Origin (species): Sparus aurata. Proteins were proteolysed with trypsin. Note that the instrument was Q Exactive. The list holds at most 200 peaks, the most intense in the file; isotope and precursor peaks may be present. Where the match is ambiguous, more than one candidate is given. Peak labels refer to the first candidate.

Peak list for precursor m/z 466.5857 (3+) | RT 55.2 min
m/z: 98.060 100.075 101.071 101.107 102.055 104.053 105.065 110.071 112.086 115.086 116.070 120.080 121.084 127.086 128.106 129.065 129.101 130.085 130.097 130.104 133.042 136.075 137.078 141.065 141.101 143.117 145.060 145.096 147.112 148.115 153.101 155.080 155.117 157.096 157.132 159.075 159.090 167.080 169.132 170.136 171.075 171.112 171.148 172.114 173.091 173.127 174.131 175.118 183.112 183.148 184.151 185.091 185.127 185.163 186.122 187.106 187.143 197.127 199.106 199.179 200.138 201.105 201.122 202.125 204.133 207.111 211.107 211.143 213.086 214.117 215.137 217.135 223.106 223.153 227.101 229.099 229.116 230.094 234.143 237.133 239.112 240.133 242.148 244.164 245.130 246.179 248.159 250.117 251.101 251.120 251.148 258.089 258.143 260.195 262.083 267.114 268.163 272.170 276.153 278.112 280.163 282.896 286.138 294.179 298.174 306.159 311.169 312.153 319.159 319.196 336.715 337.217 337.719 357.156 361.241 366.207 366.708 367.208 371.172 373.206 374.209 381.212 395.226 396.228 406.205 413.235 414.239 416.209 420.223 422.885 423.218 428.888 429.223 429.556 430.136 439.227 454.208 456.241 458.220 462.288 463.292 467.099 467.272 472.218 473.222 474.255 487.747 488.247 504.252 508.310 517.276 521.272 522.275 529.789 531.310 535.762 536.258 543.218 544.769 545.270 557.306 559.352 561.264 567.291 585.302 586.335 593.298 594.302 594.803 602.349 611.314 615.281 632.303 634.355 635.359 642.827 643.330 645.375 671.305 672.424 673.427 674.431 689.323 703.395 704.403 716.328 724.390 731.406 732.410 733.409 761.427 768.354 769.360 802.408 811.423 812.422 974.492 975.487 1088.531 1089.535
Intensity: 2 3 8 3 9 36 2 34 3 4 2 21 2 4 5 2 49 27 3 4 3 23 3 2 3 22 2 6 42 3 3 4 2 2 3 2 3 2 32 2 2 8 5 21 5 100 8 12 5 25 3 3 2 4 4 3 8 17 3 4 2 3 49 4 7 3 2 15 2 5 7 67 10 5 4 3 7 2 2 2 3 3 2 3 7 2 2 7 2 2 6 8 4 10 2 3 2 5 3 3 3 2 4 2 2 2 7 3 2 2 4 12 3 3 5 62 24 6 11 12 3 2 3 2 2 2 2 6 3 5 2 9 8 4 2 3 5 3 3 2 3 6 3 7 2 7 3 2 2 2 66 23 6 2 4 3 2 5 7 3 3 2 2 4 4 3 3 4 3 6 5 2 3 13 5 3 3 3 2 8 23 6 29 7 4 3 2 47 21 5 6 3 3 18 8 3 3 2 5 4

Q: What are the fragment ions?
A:
  147.11 y1
  276.15 y2
  373.21 y3
  187.11 y3(2+)
  474.26 y4
  611.31 y5
  306.16 y5(2+)
  724.39 y6
  811.42 y7
  974.49 y8
  487.75 y8(2+)
  1088.53 y9
  544.77 y9(2+)
  594.30 y10(2+)
  642.83 y11(2+)
  428.89 y11(3+)
  211.14 b2
  129.10 y1-H2O
  130.09 y1-NH3
  258.14 y2-H2O
  456.24 y4-H2O
  229.12 y4-NH3(2+)
  593.30 y5-H2O
  535.76 y9-H2O(2+)
  536.26 y9-NH3(2+)
  585.30 y10-H2O(2+)
  183.15 a2
  101.11 immonium K
  102.06 immonium E
  110.07 immonium H
  136.08 immonium Y
  130.10 y1-H2O+i
  137.08 immonium Y+i
  148.12 y1+i
  184.15 a2+i
  374.21 y3+i
  429.22 y11(3+)+i
  429.56 y11(3+)+2i
  488.25 y8(2+)+i
  545.27 y9(2+)+i
  594.80 y10(2+)+i
  643.33 y11(2+)+i
  812.42 y7+i
  975.49 y8+i
  1089.54 y9+i

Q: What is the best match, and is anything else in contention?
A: LPVNYSLHTPEK
P(correct): 0.99
Next best: none in contention